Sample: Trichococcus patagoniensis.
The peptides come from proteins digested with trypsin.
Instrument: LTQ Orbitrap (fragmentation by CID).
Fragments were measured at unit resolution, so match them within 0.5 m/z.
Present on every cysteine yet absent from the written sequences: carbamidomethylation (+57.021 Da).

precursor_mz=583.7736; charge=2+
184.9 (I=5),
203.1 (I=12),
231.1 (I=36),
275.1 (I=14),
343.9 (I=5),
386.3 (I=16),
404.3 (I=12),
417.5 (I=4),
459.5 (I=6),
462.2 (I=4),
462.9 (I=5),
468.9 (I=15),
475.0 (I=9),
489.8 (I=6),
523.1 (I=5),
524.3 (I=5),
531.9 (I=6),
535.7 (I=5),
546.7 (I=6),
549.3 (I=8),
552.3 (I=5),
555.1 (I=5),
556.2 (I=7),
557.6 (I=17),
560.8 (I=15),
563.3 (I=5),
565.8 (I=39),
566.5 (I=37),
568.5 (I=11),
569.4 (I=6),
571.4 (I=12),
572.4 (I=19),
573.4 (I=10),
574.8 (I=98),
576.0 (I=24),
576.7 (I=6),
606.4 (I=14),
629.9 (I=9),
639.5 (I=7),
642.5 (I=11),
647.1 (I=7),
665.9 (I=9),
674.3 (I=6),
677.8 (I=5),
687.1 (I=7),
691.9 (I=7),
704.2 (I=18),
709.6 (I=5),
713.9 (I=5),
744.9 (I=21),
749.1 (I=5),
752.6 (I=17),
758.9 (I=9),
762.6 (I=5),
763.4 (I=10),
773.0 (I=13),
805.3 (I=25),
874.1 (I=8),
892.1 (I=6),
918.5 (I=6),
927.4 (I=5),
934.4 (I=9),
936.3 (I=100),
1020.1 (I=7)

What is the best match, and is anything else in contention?
1) TEMTQTAEQK (confidence 99%)

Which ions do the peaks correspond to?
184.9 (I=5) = none,
203.1 (I=12) = a2,
231.1 (I=36) = b2,
275.1 (I=14) = y2,
343.9 (I=5) = none,
386.3 (I=16) = y3-H2O,
404.3 (I=12) = y3,
417.5 (I=4) = none,
459.5 (I=6) = none,
462.2 (I=4) = none,
462.9 (I=5) = none,
468.9 (I=15) = y8++,
475.0 (I=9) = y4,
489.8 (I=6) = none,
523.1 (I=5) = none,
524.3 (I=5) = none,
531.9 (I=6) = none,
535.7 (I=5) = none,
546.7 (I=6) = none,
549.3 (I=8) = none,
552.3 (I=5) = none,
555.1 (I=5) = none,
556.2 (I=7) = none,
557.6 (I=17) = none,
560.8 (I=15) = none,
563.3 (I=5) = none,
565.8 (I=39) = none,
566.5 (I=37) = none,
568.5 (I=11) = none,
569.4 (I=6) = none,
571.4 (I=12) = none,
572.4 (I=19) = none,
573.4 (I=10) = none,
574.8 (I=98) = precursor-H2O++,
576.0 (I=24) = none,
576.7 (I=6) = none,
606.4 (I=14) = none,
629.9 (I=9) = none,
639.5 (I=7) = none,
642.5 (I=11) = none,
647.1 (I=7) = none,
665.9 (I=9) = none,
674.3 (I=6) = b6-H2O,
677.8 (I=5) = none,
687.1 (I=7) = none,
691.9 (I=7) = none,
704.2 (I=18) = y6,
709.6 (I=5) = none,
713.9 (I=5) = none,
744.9 (I=21) = none,
749.1 (I=5) = none,
752.6 (I=17) = none,
758.9 (I=9) = none,
762.6 (I=5) = none,
763.4 (I=10) = b7,
773.0 (I=13) = none,
805.3 (I=25) = y7,
874.1 (I=8) = none,
892.1 (I=6) = b8,
918.5 (I=6) = y8-H2O,
927.4 (I=5) = none,
934.4 (I=9) = none,
936.3 (I=100) = y8,
1020.1 (I=7) = none

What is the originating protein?
Branched-chain-amino-acid aminotransferase (C8U37_1301, A0A2T5I8S7), residues 2 to 11.

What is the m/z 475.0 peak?
The peak at m/z 475.0 comes from y4, that is, the last 4 residues (AEQK), charge 1+.